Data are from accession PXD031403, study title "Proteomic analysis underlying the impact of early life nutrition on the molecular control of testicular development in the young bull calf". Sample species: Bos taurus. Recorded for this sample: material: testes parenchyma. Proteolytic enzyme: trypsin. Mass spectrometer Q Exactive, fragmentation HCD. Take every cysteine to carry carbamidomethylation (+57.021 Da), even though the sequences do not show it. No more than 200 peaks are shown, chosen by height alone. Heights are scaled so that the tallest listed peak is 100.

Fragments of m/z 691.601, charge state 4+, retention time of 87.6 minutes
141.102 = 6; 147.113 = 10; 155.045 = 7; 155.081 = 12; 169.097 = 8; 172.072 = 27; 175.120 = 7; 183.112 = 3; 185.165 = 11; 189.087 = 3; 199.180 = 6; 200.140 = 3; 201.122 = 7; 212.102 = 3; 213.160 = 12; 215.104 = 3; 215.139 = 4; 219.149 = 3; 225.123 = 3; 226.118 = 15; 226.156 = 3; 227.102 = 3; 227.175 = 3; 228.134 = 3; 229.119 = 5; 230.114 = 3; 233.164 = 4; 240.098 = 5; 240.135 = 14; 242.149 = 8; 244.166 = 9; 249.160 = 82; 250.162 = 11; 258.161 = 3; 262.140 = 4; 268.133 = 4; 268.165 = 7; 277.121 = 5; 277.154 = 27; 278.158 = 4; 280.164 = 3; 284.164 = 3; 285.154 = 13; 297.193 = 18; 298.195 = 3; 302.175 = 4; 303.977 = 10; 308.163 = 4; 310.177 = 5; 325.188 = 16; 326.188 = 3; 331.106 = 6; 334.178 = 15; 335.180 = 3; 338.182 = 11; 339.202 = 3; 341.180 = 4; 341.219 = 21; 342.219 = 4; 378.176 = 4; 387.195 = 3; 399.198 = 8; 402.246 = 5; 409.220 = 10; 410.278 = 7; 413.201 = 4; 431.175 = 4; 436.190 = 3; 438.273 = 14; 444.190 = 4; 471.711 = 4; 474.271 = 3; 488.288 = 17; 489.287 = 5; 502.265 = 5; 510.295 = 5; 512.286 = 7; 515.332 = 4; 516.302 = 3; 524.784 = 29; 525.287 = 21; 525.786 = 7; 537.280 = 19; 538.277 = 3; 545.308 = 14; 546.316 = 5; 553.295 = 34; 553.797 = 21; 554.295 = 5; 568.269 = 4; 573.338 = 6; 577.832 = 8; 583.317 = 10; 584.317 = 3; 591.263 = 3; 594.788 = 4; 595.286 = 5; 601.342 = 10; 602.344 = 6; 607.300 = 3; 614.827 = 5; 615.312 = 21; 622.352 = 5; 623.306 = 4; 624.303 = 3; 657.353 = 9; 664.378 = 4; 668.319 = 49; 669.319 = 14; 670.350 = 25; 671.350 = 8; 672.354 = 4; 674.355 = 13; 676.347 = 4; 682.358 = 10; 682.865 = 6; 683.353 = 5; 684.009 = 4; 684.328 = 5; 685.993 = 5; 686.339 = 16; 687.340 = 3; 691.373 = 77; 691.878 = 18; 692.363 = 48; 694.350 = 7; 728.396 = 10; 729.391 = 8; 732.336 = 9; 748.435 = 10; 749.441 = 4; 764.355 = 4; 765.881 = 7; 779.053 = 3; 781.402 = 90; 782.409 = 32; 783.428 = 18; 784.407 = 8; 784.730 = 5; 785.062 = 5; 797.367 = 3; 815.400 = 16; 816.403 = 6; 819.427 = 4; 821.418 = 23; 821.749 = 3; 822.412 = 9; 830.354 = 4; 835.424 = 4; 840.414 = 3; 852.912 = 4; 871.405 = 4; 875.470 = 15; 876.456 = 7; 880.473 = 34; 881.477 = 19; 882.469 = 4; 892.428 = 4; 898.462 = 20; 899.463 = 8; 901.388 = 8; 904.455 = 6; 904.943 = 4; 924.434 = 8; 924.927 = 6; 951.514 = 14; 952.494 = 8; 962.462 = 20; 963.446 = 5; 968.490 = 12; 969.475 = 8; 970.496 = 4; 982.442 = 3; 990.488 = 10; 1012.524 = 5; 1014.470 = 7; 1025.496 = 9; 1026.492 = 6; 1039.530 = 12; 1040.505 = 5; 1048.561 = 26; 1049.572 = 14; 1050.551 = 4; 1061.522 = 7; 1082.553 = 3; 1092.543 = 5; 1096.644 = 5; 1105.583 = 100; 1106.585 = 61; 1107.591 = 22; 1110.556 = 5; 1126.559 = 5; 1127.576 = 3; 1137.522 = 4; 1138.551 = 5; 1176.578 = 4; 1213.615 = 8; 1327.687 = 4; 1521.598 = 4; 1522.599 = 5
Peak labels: [(147.113, "y1"), (262.140, "y2"), (399.198, "y3"), (512.286, "y4"), (583.317, "y5"), (670.350, "y6"), (783.428, "y7"), (898.462, "y8"), (1126.559, "y10"), (1213.615, "y11"), (607.300, "y11^2+"), (904.455, "y17^2+"), (1025.496, "y19^2+"), (684.009, "y19^3+"), (784.407, "y22^3+"), (172.072, "b2"), (285.154, "b3"), (155.045, "b2-NH3"), (268.133, "b3-NH3"), (584.317, "y5 M+1"), (671.350, "y6 M+1"), (672.354, "y6 M+2"), (899.463, "y8 M+1")]
Rank 1: GNLQSTLLEGHDTALSDLDLSAIHDK - strong, 90%
Molecular formula: C117H191N33O44; Calculated monoisotopic mass: 2762.3723 Da; Matched intensity: 11%; Bonds covered: 15 of 25; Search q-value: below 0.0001; Source protein: HAUS augmin like complex subunit 8 (HAUS8, Q0II23); Organism: Bos taurus; Measured neutral mass: 2762.375 Da; Order not fixed by the main ion series: G1-N2, S5-L7, L8-E9, G10-L15, D17-L18
Probable second peptide in the scan: YLGPAVLMQAYR/2 at m/z 691.37, with y1 175.120, b2 277.154, b3 334.178, y2 338.182, y3 409.220, b5 502.265, y4 537.280, y5 668.319, y6 781.402, y7 880.473, y8 951.514, y9 1048.561, y10 1105.583